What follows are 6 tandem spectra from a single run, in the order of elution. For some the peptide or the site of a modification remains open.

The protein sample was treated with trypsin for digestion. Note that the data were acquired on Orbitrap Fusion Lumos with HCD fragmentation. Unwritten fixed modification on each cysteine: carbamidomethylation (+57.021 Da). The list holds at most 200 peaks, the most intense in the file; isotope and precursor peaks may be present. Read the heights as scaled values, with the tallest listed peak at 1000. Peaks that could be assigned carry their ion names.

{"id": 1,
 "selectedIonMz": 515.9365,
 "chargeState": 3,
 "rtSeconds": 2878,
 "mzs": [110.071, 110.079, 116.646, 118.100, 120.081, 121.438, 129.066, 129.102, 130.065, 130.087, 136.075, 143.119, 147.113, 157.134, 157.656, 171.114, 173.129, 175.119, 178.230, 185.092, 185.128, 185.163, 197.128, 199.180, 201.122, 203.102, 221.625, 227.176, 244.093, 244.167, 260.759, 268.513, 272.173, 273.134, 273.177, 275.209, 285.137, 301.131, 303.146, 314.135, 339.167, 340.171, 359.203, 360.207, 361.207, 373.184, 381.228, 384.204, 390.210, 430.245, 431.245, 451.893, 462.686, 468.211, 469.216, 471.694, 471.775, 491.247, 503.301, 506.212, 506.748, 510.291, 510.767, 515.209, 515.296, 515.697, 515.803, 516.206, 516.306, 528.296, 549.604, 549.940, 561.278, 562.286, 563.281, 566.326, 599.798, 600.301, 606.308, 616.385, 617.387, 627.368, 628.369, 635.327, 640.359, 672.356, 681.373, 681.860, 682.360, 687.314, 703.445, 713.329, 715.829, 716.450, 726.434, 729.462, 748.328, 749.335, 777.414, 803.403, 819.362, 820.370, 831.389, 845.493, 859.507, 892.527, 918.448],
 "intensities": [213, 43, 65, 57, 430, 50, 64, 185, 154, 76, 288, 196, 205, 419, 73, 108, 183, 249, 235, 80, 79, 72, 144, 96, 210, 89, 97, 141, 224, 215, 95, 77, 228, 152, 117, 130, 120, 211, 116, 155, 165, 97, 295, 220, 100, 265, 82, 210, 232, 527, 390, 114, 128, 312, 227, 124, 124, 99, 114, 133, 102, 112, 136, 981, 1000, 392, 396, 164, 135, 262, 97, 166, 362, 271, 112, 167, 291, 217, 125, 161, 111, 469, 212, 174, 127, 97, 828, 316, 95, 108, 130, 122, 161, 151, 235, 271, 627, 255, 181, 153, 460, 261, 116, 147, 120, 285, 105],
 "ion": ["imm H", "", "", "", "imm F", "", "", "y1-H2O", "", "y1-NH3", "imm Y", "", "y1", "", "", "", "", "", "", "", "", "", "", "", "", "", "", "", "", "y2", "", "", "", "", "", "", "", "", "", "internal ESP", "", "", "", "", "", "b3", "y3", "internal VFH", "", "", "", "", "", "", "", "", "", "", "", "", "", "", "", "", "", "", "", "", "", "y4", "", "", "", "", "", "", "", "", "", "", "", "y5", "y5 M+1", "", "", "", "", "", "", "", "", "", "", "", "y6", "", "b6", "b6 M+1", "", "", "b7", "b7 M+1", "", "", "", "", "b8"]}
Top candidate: RESPYDAVVFHPK at M+1, almost certain, 99%
Chemical formula: C71H105N19O20
Matched intensity: 24%
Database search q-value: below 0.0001

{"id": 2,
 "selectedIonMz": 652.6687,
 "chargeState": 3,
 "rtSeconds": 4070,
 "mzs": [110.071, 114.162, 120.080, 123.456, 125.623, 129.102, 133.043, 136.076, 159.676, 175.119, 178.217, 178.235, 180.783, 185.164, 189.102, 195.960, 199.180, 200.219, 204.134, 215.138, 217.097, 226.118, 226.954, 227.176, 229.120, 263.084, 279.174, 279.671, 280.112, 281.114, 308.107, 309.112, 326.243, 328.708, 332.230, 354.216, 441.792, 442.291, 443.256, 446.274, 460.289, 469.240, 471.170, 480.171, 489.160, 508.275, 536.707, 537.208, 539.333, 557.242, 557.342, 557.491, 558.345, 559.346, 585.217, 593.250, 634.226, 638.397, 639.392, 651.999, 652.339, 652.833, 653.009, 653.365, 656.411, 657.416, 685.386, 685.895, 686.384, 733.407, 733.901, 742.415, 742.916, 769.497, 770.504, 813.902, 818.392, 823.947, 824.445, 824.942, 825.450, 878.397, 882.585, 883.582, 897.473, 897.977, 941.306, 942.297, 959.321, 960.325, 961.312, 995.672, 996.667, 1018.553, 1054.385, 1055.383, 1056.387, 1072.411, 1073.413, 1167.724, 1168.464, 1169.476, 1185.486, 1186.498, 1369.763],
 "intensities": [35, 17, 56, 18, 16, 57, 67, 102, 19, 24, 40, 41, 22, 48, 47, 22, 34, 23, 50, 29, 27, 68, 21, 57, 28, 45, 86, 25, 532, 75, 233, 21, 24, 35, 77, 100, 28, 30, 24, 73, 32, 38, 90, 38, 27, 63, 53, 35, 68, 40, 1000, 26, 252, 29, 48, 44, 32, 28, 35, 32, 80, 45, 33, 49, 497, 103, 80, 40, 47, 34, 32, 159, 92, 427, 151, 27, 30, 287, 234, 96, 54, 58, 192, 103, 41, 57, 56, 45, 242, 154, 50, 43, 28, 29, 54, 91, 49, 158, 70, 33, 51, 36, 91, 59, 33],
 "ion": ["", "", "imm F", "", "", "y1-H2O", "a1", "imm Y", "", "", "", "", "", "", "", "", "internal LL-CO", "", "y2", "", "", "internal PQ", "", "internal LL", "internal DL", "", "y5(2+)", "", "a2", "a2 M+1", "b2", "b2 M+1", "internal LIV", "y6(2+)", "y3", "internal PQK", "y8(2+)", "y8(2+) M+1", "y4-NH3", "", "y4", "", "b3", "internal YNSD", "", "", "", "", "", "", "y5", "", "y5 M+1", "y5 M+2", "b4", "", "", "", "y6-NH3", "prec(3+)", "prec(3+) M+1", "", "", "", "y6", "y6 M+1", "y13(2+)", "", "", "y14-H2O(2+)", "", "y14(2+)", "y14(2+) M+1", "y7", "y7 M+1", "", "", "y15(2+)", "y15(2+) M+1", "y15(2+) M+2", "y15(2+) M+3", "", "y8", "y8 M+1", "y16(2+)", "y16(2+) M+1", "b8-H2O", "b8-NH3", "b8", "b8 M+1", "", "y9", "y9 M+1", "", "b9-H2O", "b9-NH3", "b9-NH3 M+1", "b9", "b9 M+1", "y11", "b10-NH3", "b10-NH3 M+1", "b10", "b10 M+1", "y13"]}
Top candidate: CFYNSDGDLLIVPQKGK at M+2, almost certain, 99%
Chemical formula: C87H136N22O27S
Matched intensity: 83%
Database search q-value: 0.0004

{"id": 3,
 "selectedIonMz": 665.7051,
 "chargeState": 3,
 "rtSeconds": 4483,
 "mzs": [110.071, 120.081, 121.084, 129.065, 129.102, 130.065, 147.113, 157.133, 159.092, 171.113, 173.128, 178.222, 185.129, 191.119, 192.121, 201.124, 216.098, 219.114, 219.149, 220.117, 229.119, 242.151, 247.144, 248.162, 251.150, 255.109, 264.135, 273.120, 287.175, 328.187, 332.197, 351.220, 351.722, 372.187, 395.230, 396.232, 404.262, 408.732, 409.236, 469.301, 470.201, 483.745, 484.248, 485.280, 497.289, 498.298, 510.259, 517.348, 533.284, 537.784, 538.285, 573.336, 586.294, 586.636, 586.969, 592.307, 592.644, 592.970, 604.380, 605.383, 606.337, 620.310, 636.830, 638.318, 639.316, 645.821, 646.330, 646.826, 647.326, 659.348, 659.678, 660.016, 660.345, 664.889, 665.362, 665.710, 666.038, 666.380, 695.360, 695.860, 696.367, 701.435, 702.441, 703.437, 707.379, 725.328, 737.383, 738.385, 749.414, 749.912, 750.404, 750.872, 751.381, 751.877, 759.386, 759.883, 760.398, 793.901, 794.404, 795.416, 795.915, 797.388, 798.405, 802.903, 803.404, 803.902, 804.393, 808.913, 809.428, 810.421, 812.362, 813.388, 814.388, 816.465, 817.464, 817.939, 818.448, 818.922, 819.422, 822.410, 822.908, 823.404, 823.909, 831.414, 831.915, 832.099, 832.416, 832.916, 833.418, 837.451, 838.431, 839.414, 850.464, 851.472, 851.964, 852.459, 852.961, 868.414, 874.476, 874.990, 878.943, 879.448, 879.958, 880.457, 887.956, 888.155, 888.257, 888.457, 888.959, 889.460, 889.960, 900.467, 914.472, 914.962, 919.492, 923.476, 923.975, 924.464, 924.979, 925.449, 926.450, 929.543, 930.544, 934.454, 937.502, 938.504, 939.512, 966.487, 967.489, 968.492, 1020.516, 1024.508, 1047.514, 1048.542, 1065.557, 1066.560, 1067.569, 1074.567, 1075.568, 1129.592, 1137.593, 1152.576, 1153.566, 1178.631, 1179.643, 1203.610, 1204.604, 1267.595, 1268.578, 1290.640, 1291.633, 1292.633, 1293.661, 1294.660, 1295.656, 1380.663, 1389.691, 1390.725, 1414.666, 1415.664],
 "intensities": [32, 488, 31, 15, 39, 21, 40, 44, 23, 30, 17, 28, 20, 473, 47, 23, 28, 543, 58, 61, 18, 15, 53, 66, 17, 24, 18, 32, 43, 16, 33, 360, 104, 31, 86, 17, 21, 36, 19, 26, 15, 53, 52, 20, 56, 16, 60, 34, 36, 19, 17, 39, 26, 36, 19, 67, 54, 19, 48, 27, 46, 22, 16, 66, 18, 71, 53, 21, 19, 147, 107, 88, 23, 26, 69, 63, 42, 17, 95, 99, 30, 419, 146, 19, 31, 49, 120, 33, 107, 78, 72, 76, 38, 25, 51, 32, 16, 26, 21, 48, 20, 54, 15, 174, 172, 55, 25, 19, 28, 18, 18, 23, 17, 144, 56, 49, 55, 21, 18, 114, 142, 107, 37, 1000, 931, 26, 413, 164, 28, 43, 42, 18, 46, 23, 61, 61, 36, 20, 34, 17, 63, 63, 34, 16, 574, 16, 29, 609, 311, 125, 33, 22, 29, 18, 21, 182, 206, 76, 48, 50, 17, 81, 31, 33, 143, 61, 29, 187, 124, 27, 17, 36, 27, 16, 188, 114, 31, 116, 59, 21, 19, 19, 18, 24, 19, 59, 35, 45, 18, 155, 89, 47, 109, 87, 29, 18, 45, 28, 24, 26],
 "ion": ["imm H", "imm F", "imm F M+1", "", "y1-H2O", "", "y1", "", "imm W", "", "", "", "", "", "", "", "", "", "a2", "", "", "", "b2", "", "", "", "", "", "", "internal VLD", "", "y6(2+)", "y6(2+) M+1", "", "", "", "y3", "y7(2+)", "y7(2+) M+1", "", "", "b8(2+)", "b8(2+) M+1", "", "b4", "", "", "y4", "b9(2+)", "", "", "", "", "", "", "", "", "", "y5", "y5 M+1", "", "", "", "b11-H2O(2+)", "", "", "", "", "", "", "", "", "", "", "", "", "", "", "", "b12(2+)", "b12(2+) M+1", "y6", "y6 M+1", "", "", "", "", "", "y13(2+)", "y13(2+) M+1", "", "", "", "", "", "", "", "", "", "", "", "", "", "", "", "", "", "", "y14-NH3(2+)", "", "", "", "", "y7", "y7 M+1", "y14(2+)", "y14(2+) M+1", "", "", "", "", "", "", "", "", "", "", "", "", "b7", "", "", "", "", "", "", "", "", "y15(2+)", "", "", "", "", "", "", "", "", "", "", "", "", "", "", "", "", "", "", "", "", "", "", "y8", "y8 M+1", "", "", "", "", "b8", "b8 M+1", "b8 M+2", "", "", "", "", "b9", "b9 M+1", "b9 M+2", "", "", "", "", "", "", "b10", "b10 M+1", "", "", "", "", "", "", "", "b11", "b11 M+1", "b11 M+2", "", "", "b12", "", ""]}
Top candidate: VFIHPGWEVLDPSITRK at M+1, almost certain, 99%
Chemical formula: C94H144N24O24
Matched intensity: 26%
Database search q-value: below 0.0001

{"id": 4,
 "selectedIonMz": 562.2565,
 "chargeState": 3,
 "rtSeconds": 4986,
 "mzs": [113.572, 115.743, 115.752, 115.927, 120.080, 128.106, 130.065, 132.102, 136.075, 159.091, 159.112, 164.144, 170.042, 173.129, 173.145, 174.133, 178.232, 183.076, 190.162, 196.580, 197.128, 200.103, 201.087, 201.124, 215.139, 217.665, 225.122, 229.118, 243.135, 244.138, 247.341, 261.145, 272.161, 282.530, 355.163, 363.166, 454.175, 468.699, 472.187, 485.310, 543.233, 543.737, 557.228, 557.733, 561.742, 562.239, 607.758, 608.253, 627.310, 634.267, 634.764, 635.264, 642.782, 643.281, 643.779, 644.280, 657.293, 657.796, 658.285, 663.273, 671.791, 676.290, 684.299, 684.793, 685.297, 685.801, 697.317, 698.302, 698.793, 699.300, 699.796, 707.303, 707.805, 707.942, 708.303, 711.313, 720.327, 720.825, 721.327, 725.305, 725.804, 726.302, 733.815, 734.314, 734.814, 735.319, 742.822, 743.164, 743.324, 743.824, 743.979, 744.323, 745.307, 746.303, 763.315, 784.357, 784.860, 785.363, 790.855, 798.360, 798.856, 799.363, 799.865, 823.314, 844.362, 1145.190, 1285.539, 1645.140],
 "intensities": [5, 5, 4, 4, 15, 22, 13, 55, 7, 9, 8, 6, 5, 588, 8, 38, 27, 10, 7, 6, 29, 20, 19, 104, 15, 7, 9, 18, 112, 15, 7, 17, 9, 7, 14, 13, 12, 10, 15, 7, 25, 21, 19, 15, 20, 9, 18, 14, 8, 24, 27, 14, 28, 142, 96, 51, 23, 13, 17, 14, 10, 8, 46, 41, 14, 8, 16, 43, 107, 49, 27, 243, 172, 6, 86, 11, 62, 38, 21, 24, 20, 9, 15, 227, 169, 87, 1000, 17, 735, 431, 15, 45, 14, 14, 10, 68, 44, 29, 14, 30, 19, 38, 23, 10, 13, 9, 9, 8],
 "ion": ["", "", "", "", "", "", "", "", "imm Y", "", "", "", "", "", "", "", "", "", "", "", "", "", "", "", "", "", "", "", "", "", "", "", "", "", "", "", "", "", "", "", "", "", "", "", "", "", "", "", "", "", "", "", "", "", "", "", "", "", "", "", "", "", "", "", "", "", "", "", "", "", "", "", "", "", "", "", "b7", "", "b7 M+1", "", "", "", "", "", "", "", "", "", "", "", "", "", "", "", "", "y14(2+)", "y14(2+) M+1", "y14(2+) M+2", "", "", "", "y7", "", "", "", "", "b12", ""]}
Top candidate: NSYVAGQYDDTASYK at M+3, less likely, 35%

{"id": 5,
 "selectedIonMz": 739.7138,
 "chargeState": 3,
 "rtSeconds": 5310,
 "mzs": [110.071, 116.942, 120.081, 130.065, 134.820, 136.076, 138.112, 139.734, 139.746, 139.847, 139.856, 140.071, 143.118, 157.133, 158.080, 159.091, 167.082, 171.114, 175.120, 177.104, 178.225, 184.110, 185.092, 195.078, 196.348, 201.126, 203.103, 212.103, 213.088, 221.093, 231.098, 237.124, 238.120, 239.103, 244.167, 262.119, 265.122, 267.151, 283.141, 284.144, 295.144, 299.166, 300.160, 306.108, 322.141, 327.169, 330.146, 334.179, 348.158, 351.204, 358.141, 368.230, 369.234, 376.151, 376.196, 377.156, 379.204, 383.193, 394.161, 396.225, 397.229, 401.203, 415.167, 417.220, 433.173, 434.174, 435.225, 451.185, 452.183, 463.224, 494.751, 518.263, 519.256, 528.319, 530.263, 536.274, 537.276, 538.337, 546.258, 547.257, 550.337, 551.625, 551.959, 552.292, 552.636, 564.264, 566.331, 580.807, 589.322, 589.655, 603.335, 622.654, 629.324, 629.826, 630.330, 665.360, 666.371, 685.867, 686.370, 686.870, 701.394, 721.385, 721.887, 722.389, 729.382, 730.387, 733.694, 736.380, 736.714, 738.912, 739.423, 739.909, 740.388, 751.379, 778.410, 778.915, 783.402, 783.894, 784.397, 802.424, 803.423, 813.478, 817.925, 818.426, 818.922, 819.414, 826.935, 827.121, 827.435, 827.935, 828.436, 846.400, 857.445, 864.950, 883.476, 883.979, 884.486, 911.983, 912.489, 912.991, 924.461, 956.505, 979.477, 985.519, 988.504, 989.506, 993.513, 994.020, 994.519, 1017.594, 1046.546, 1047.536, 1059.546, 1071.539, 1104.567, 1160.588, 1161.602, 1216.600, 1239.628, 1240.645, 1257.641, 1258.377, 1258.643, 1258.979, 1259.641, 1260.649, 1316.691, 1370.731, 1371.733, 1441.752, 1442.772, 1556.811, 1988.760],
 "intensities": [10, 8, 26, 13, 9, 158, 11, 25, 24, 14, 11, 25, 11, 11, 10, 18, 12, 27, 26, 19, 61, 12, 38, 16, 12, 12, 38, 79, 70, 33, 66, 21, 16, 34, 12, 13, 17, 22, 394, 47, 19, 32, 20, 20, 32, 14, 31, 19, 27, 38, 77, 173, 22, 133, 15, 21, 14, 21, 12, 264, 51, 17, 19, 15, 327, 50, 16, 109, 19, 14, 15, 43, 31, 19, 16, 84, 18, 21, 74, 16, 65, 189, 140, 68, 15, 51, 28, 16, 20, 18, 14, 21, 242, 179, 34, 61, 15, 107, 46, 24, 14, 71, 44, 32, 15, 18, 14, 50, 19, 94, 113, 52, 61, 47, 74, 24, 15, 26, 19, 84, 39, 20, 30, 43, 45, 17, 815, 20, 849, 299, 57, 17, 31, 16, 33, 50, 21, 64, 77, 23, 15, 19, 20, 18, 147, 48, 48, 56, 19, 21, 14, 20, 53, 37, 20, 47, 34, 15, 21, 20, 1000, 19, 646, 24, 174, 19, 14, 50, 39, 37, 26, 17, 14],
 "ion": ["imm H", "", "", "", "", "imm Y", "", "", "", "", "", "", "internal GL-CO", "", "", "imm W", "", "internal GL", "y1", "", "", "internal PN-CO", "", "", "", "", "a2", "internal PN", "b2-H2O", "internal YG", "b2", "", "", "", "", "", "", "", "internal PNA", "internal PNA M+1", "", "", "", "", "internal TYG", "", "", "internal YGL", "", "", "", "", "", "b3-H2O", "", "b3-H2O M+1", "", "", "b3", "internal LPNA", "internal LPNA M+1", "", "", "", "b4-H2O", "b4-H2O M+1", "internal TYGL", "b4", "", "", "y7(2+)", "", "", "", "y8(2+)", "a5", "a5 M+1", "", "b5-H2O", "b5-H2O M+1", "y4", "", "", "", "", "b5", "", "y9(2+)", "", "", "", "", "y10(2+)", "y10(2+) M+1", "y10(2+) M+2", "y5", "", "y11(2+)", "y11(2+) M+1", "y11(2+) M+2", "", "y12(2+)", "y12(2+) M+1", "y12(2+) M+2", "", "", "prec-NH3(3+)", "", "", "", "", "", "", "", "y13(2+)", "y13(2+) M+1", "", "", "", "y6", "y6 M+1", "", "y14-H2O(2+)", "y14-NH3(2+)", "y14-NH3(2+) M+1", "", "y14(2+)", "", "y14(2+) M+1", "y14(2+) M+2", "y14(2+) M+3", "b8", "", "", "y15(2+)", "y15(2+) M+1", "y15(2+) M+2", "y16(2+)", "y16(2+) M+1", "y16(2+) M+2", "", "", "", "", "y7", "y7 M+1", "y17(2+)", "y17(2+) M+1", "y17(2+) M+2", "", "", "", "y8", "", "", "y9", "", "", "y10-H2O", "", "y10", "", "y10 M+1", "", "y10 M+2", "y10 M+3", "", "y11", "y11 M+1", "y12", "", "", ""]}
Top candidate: ETYGLPNALPTAWHDLVYR at M+1, almost certain, 99%
Chemical formula: C103H150N26O29
Matched intensity: 75%
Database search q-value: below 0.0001

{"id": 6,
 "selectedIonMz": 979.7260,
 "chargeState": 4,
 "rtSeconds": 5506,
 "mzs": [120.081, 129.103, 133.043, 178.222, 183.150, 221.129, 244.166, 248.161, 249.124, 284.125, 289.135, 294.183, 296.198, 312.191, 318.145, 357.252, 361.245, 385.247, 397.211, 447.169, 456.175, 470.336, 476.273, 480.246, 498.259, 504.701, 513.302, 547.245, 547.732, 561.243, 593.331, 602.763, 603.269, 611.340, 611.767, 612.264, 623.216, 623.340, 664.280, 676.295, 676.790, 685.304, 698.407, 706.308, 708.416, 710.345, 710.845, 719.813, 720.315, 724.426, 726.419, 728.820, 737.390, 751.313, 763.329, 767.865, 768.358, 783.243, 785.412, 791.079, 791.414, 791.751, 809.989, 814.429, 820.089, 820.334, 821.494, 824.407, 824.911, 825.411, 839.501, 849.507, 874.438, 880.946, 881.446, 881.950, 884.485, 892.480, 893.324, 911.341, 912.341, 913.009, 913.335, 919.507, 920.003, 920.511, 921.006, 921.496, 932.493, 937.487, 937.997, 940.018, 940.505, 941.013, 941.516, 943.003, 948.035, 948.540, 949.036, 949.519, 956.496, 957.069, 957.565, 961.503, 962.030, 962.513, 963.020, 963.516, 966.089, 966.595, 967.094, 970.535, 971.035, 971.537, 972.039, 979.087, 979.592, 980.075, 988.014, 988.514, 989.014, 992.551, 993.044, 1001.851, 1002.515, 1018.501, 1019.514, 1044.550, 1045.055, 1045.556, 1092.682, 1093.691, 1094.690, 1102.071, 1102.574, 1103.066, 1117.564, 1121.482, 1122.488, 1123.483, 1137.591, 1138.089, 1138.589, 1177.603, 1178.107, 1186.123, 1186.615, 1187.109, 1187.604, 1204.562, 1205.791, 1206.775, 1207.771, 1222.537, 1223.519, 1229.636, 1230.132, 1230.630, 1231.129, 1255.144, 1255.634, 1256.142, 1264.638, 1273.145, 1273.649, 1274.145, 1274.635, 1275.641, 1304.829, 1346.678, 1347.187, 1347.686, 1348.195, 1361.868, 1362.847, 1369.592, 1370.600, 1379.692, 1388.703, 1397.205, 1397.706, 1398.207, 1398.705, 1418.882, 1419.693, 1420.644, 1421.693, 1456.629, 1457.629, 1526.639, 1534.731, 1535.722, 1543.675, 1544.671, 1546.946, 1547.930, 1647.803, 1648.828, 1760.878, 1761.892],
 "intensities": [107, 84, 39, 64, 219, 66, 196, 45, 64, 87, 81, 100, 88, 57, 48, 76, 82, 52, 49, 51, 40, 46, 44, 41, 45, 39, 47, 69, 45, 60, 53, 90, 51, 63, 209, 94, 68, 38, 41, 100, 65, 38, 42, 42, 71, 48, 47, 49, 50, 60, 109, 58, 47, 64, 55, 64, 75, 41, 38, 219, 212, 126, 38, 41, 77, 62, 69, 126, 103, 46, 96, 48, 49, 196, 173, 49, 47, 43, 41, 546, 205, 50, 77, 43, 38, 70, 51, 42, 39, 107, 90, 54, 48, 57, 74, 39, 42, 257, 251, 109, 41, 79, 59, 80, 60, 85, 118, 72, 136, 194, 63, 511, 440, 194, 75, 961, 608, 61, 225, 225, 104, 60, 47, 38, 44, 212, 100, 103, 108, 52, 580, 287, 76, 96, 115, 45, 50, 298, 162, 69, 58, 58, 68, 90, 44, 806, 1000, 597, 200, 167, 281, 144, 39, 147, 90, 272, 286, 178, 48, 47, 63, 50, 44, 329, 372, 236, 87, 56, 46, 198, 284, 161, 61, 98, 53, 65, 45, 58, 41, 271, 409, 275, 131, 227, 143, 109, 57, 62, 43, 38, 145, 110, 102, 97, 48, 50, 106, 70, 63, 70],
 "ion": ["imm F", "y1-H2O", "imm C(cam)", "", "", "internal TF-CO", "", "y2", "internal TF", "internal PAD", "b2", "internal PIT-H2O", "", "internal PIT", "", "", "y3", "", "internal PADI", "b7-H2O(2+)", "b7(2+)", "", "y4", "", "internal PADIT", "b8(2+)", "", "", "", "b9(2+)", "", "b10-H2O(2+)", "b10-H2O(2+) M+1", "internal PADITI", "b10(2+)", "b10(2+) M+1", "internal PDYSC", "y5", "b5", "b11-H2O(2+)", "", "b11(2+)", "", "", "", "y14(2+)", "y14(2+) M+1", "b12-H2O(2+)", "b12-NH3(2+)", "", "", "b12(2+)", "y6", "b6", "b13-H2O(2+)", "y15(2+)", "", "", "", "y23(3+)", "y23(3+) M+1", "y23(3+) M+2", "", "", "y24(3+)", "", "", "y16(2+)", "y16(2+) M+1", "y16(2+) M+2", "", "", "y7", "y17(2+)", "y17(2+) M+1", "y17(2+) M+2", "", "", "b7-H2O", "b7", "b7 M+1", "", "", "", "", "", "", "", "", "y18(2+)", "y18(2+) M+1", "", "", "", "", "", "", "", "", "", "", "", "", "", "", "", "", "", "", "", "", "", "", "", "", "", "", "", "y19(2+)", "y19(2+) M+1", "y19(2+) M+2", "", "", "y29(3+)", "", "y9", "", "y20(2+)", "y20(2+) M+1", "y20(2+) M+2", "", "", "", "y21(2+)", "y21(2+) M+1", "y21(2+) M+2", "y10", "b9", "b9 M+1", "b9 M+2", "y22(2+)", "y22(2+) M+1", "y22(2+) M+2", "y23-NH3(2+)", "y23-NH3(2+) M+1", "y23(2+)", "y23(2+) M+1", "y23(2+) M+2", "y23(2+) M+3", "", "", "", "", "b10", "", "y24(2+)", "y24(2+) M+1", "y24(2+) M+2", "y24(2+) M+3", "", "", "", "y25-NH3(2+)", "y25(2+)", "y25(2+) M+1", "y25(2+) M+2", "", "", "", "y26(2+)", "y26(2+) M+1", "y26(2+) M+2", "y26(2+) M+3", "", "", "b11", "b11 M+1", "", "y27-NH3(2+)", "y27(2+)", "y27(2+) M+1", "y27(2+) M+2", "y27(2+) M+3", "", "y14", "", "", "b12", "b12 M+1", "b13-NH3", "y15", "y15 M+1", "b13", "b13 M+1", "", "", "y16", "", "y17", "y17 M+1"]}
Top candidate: KCPDYSCPITFSSPADITILLDGSASVGSHNFDITK at M+2, almost certain, 99%
Chemical formula: C171H265N43O58S2
Matched intensity: 58%
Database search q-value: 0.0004